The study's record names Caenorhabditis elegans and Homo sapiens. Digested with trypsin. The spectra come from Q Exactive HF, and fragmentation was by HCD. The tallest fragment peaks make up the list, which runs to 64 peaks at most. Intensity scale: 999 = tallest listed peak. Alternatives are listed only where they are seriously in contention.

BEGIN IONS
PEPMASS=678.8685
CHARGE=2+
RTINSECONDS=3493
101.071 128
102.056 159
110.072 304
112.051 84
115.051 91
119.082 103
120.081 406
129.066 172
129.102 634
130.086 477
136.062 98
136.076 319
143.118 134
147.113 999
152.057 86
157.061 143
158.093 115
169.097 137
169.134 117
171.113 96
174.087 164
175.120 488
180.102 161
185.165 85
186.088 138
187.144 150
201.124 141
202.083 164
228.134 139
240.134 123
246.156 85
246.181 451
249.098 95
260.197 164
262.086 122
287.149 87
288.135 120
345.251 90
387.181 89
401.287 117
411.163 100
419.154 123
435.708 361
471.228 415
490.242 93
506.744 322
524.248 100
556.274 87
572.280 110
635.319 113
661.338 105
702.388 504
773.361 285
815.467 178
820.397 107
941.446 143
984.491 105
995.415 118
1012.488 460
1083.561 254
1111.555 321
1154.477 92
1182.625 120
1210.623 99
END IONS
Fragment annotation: {"y1": 147.113, "y2": 246.181, "y3": 345.251, "b4": 490.242, "b7": 773.361, "b7^2": 387.181, "b8^2": 435.708, "b9": 941.446, "b9^2": 471.228, "b10": 1012.488, "b10^2": 506.744, "b11": 1111.555, "b11^2": 556.274, "b12": 1210.623, "y1-H2O": 129.102, "y1-NH3": 130.086, "b2-NH3": 287.149, "a10": 984.491, "a11": 1083.561, "a12": 1182.625, "int. AV-CO": 143.118, "int. AP": 169.097, "int. AV": 171.113, "int. APA": 240.134, "Imm-E": 102.056, "Imm-F": 120.081}
Putative peptide: FRGEPDAPAAVVK, 99%
Mods: none
Precursor mass error: +2.0 ppm
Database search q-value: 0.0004
Source protein: Large ribosomal subunit protein bL32m (mrpl-32, Q04907)
Position in protein: 149-161
Species: Caenorhabditis elegans
Observed mass: 1355.722 Da
Order not fixed by the main ion series: F1-E4, P5-A7